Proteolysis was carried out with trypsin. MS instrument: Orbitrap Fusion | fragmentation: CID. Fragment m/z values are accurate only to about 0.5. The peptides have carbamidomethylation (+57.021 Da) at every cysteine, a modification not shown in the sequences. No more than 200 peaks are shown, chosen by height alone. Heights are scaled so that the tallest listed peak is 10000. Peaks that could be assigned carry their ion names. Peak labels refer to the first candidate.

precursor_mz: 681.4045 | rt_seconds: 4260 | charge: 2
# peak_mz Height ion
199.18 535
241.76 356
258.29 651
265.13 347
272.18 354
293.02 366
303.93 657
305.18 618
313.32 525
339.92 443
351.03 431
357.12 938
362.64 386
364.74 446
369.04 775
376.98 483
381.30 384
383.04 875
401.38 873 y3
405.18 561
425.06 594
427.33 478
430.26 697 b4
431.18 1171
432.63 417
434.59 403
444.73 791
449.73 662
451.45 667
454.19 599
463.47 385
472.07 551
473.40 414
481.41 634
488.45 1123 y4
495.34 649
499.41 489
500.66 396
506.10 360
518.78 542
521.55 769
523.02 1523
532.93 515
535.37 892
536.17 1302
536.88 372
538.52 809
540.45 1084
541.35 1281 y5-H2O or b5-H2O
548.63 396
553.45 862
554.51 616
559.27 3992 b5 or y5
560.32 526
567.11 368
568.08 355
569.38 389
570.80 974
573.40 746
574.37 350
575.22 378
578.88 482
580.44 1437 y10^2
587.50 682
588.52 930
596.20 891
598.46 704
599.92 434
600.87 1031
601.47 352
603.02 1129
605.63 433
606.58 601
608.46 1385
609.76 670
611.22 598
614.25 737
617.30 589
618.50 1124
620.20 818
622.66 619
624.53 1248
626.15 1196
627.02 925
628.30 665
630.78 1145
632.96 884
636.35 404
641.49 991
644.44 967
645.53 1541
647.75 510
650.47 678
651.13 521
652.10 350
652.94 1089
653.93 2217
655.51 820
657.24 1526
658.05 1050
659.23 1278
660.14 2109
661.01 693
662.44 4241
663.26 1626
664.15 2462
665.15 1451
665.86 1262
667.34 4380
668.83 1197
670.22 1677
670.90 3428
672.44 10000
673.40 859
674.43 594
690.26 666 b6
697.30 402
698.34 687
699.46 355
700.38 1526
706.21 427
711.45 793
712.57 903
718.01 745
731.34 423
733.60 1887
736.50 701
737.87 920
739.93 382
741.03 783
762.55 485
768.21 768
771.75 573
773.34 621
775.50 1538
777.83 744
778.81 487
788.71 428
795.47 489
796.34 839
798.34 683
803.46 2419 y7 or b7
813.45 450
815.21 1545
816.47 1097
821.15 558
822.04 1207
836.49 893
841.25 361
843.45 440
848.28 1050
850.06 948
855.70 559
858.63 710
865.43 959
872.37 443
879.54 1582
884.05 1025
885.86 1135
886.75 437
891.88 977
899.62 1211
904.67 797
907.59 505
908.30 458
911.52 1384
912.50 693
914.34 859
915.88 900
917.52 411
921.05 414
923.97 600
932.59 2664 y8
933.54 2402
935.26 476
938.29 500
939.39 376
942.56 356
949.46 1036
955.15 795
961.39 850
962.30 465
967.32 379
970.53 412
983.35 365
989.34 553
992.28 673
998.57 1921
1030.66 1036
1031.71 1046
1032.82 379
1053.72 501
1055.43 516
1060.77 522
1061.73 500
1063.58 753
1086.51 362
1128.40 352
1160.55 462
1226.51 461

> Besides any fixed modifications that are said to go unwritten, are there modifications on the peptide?
No.

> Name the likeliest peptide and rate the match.
TTVKEMLASILR
ID confidence: 0.99